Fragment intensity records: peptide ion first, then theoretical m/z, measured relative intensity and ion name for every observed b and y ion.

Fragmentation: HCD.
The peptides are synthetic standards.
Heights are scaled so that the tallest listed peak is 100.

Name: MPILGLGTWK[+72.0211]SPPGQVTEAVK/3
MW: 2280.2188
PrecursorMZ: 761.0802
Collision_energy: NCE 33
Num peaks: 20
147.113 31 y1
246.181 3 y2
317.218 4 y3
342.185 17 b3
446.261 5 y4
455.269 8 b4
464.759 15 y9(2+)
512.290 5 b5
513.285 100 y10(2+)
547.309 10 y5
625.374 8 b6
646.377 9 y6
682.396 5 b7
783.443 11 b8
831.457 13 y8
928.510 54 y9
969.523 13 b9
1025.563 66 y10
1112.595 37 y11
1256.671 3 b11

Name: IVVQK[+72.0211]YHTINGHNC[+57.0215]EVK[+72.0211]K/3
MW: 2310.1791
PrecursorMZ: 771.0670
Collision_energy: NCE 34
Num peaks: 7
147.113 13 y1
213.160 100 b2
347.229 54 y2
446.297 12 y3
522.251 8 y8(2+)
575.340 5 y4
1043.494 6 y8

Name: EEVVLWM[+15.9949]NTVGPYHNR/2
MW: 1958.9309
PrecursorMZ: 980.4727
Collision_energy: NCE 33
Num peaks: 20
175.119 23 y1
259.092 68 b2
289.162 18 y2
358.161 79 b3
426.221 19 y3
457.229 26 b4
570.313 8 b5
602.780 5 y10(2+)
686.337 22 y5
695.820 11 y11(2+)
743.358 100 y6
752.362 6 y12(2+)
756.393 6 b6
801.896 5 y13(2+)
842.427 33 y7
943.474 29 y8
1057.517 47 y9
1204.553 24 y10
1390.632 27 y11
1503.716 22 y12

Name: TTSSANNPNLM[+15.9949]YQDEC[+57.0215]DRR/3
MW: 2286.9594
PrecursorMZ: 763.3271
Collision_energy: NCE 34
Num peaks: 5
166.114 24 y2(2+)
175.119 100 y1
203.103 67 b2
331.220 77 y2
978.406 43 y7